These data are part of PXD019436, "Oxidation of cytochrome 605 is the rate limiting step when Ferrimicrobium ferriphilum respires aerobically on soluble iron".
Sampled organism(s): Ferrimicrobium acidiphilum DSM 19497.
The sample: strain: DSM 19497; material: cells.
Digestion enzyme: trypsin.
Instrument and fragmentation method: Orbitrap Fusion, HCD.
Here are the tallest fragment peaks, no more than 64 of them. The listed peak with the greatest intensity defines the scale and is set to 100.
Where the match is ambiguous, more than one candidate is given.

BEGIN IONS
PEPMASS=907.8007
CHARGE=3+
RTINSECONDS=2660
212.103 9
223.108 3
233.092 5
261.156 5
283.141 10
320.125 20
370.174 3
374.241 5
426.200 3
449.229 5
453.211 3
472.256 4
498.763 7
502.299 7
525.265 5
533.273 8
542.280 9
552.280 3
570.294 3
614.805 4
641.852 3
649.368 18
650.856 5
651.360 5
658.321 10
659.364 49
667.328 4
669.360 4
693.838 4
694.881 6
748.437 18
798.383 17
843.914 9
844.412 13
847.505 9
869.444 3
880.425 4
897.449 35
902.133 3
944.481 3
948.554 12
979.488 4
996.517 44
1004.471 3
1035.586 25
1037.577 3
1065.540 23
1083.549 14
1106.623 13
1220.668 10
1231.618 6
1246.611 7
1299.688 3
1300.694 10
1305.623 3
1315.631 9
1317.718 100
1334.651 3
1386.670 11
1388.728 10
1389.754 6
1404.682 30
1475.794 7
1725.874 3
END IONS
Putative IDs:
1. VPGAFPDNVVSYSAPNASTVVFQLNK - 75%
2. PVGAFPDNVVSYSAPNASTVVFQLNK - 20%
The order of two neighbouring residues is in doubt.
Annotated peaks (top candidate): 261.156: y2 +NK; 374.241: y3 +L; 502.299: y4 +Q; 649.368: y5 +F; 748.437: y6 +V; 847.505: y7 +V; 948.554: y8 +T; 1035.586: y9 +S; 1106.623: y10 +A; 1220.668: y11 +N; 1317.718: y12 +P; 659.364: y12²⁺; 694.881: y13²⁺ +A; 1475.794: y14 +S; 1725.874: y16 +SY; 472.256: b5; 798.383: b8 +PDN; 897.449: b9 +V; 996.517: b10 +V; 1083.549: b11 +S; 1246.611: b12 +Y; 1404.682: b14 +SA; 1300.694: y12-NH3; 650.856: y12-NH3²⁺; 880.425: b9-NH3; 979.488: b10-NH3; 1065.540: b11-H2O; 1315.631: b13-H2O; 1386.670: b14-H2O; 902.133: precursor-NH3³⁺; 212.103: internal-PN; 283.141: internal-APN; 370.174: internal-SAPN; 426.200: internal-PDNV; 525.265: internal-PDNVV; 651.360: y12-NH3²⁺ 13C